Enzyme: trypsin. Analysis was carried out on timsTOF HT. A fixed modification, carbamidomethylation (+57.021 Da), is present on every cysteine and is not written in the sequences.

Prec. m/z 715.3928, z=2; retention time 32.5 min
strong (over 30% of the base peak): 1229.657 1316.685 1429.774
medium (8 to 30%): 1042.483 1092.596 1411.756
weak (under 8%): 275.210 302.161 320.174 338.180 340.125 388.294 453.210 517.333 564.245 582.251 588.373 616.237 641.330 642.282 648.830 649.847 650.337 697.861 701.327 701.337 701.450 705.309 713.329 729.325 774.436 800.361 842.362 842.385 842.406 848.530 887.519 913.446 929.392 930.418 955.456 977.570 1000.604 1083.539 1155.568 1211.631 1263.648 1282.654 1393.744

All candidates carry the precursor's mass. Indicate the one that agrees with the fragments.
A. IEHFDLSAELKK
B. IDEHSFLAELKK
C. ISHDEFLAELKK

Option C: ISHDEFLAELKK. How many b and y ions does each candidate match? 10 for A, 13 for B and 18 for C.

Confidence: very strong, 99%
Fragment annotation:
* 1429.774 = prec
* 1229.657 = y10
* 1316.685 = y11
* 1092.596 = y9
* 1042.483 = b9
* 977.570 = y8
* 842.406 = b7
* 729.325 = b6
* 848.530 = y7
* 913.446 = b8
* 588.373 = y5
* 582.251 = b5
* 1155.568 = b10
* 338.180 = b3
* 453.210 = b4
* 388.294 = y3
* 517.333 = y4
* 650.337 = y11-17(2+)
* 340.125 = internal SHD
* 701.450 = y6
* 701.327 = a6
* 320.174 = b3-18
* 564.245 = b5-18
* 1211.631 = y10-18
* 649.847 = y11-18(2+)
* 275.210 = y2